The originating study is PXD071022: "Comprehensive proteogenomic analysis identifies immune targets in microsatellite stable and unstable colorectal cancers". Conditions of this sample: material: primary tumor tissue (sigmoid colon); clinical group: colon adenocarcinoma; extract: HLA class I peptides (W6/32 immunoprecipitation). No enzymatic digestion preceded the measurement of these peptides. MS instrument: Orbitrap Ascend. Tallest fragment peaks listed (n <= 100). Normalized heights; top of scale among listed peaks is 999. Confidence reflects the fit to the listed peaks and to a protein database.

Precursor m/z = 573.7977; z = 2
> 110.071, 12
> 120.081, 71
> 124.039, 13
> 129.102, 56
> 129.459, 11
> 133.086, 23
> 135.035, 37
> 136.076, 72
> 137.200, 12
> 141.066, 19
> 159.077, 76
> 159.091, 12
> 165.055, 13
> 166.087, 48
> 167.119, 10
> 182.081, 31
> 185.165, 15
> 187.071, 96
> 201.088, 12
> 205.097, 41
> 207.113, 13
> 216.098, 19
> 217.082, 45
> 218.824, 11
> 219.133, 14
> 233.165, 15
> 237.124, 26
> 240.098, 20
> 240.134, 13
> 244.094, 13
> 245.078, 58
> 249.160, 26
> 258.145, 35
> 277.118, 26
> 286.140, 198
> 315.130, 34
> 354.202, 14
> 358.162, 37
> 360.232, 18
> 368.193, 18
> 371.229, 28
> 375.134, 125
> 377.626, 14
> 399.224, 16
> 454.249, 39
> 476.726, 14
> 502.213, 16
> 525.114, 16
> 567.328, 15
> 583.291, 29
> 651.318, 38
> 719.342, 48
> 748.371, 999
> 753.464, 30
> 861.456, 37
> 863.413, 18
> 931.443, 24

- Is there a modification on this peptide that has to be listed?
  No, nothing to report.

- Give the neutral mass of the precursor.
  1145.581 Da, which is the difference m/z − 1.00728 multiplied by 2.

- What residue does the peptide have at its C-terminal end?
  F, that is, phenylalanine.

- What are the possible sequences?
  GEVIPPMKEF [99%]

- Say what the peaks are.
  y1 166.087; y5 651.318; y6 748.371; y7 861.456; b2 187.071; b3 286.140; b4 399.224; y2-H2O 277.118; a2 159.077; a3 258.145; a4 371.229; internal-PPMK 454.249; internal-PPMKE 583.291; imm F 120.081

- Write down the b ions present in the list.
  b2, b3 and b4.